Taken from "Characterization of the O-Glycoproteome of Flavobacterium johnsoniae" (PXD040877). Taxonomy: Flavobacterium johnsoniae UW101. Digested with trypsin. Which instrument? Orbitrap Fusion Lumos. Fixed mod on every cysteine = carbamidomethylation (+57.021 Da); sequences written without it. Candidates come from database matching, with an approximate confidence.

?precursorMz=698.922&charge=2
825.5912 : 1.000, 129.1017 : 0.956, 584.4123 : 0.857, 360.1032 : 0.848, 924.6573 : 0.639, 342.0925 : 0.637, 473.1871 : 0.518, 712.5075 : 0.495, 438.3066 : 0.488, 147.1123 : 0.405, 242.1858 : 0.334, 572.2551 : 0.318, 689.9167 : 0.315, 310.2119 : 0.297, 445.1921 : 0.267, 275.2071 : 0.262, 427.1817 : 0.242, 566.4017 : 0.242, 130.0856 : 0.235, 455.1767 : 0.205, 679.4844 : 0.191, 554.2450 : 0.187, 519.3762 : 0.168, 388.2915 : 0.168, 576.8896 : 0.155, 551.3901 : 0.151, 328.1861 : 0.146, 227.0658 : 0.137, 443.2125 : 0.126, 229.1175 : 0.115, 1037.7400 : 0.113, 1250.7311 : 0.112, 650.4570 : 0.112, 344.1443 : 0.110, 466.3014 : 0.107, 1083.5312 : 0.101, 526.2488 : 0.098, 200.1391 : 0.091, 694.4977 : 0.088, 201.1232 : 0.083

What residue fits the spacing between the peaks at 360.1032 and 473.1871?
The peaks are 113.0839 apart, matching leucine or isoleucine (L/I) with residue mass 113.0841.

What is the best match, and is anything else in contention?
EDDLVLKPVLKK, 99%

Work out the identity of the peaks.
129.1017 → y1-H2O
130.0856 → y1-NH3
147.1123 → y1
201.1232 → int(DL-CO)
227.0658 → b2-H2O
229.1175 → int(DL)
242.1858 → int(LK)
275.2071 → y2
310.2119 → int(PVL)
328.1861 → int(DLV)
342.0925 → b3-H2O
344.1443 → int(DDL)
360.1032 → b3
388.2915 → y3
438.3066 → int(VLKP)
443.2125 → int(DDLV)
445.1921 → a4
455.1767 → b4-H2O
473.1871 → b4
519.3762 → y9^2
554.2450 → b5-H2O
572.2551 → b5
576.8896 → y10^2
584.4123 → y5
689.9167 → parent-H2O^2
712.5075 → y6
825.5912 → y7
924.6573 → y8
1037.7400 → y9
1250.7311 → b11

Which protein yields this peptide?
4-hydroxythreonine-4-phosphate dehydrogenase (Fjoh_0649, A5FM92), residues 224 to 235.

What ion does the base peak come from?
mz=825.5912; ion=y7; description=the last 7 residues (LKPVLKK), charge 1+

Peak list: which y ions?
y1, y2, y3, y5, y6, y7, y8, y9 and y10.

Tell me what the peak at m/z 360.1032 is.
The peak at m/z 360.1032 is the ion b3, which here means the first 3 residues (EDD), charge 1+.